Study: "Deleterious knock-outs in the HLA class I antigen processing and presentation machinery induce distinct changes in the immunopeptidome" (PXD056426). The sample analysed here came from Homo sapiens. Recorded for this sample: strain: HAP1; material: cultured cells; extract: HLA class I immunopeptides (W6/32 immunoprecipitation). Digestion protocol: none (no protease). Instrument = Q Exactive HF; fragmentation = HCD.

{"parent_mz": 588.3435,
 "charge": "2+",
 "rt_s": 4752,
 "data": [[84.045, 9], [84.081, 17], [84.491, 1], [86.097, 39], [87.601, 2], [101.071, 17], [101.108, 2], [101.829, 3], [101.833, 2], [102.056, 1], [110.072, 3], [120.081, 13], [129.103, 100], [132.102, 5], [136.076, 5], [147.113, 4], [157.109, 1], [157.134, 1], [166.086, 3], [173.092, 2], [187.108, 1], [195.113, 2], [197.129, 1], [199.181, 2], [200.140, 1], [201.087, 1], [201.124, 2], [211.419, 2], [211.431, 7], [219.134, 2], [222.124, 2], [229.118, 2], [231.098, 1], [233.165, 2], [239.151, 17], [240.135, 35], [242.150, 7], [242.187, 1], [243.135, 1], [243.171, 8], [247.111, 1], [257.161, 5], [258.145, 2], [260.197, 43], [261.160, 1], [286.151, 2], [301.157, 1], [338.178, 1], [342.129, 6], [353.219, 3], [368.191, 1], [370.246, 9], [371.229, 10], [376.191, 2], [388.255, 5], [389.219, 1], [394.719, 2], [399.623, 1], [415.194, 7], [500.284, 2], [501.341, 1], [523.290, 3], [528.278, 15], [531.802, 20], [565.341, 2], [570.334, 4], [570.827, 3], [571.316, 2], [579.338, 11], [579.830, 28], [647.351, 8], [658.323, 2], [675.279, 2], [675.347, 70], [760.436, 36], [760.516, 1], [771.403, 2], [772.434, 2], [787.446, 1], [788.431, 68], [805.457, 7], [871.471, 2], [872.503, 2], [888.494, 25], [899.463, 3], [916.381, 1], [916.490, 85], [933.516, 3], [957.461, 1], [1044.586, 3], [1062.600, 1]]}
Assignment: REELFIQKL (prob. 0.99)
Modifications: none | Elemental formula: C54H90N14O15 | Calculated monoisotopic mass: 1174.6710 Da | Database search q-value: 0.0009 | Protein: Serine/threonine-protein phosphatase 2A 56 kDa regulatory subunit delta isoform (PPP2R5D, Q14738) | Location: 114-122 | Organism: Homo sapiens | Order not shown by the fragments: R1-E2
Marked peaks: 84.045 -> imm E-H2O, 84.081 -> imm K-NH3, 86.097 -> imm L/I, 101.071 -> imm Q, 101.108 -> imm K, 102.056 -> imm E, 120.081 -> imm F, 132.102 -> y_1, 233.165 -> LF-CO internal, 242.150 -> IQ internal, 242.187 -> y_2-H2O, 243.135 -> EL internal, 243.171 -> y_2-NH3, 257.161 -> QK internal, 260.197 -> y_2, 261.160 -> LF internal, 286.151 -> b_2, 338.178 -> b_5^2+, 370.246 -> y_3-H2O, 371.229 -> y_3-NH3, 388.255 -> y_3, 389.219 -> FIQ internal, 394.719 -> b_6^2+, 415.194 -> b_3, 500.284 -> a_4, 501.341 -> y_4, 528.278 -> b_4, 579.338 -> p-H2O^2+, 579.830 -> p-NH3^2+, 647.351 -> a_5, 658.323 -> b_5-NH3, 675.347 -> b_5, 760.436 -> a_6, 771.403 -> b_6-NH3, 788.431 -> b_6, 888.494 -> a_7, 899.463 -> b_7-NH3, 916.490 -> b_7, 1044.586 -> b_8